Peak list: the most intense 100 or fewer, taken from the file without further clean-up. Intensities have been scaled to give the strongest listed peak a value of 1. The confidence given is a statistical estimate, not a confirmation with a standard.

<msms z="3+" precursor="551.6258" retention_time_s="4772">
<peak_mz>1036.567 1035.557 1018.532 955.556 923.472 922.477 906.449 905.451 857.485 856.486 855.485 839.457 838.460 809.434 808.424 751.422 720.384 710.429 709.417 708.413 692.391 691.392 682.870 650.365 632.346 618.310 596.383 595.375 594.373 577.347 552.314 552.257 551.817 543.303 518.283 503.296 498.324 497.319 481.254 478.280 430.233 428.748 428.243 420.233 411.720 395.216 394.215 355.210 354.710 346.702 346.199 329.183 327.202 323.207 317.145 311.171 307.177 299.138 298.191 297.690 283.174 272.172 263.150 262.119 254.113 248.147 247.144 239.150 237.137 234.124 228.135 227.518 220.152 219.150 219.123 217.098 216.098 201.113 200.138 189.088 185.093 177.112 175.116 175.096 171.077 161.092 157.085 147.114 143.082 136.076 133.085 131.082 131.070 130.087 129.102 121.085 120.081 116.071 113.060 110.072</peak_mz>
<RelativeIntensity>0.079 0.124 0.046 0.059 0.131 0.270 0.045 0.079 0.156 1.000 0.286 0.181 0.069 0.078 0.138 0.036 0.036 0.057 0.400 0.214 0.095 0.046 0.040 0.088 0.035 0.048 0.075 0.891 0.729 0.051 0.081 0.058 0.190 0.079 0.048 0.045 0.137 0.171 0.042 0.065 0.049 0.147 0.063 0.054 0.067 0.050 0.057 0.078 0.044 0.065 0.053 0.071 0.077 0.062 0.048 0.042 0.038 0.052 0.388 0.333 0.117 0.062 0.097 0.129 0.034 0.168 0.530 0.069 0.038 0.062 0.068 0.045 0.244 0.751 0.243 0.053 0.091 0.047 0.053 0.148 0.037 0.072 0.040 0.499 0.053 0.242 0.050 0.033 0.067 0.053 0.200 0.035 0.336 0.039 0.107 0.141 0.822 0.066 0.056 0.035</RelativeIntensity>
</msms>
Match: TSTTNLLNGTFNNKK
Reliability: 99%
PTMs: none | Chemical formula: C70H117N21O25 | Calculated monoisotopic mass: 1651.8529 Da | Precursor mass error: +1.6 ppm | From protein: Small ribosomal subunit protein uS3m (VAR1, P02381) | Taxon: Saccharomyces cerevisiae | Precursor neutral mass: 1651.856 Da
Fragment assignments:
m/z 147.114: y1 +K
m/z 503.296: y4 +NNK
m/z 650.365: y5 +F
m/z 751.422: y6 +T
m/z 808.424: y7 +G
m/z 922.477: y8 +N
m/z 1035.557: y9 +L
m/z 518.283: y9++
m/z 189.088: b2 +TS
m/z 618.310: b6
m/z 129.102: y1-H2O
m/z 130.087: y1-NH3
m/z 905.451: y8-NH3
m/z 1018.532: y9-NH3
m/z 171.077: b2-H2O
m/z 161.092: a2
m/z 120.081: imm(F)
m/z 121.085: imm(F) isotope
m/z 809.434: y7 isotope
m/z 906.449: y8-NH3 isotope
m/z 923.472: y8 isotope
m/z 1036.567: y9 isotope
Probably co-isolated: FVFNPPKPR, charge 2, m/z 551.31; its peaks: b2 247.144, y2 272.172, b3 394.215, y4 497.319, y5 594.373, y6 708.413, y7 855.485

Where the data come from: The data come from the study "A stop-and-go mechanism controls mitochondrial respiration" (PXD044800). The sample was prepared from Saccharomyces cerevisiae. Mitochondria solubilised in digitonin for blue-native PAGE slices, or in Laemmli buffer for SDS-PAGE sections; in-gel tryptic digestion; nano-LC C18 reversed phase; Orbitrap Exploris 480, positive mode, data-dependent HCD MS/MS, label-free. Recorded for this sample: material: mitochondria. The protease used was trypsin. Instrument | Orbitrap Exploris 480.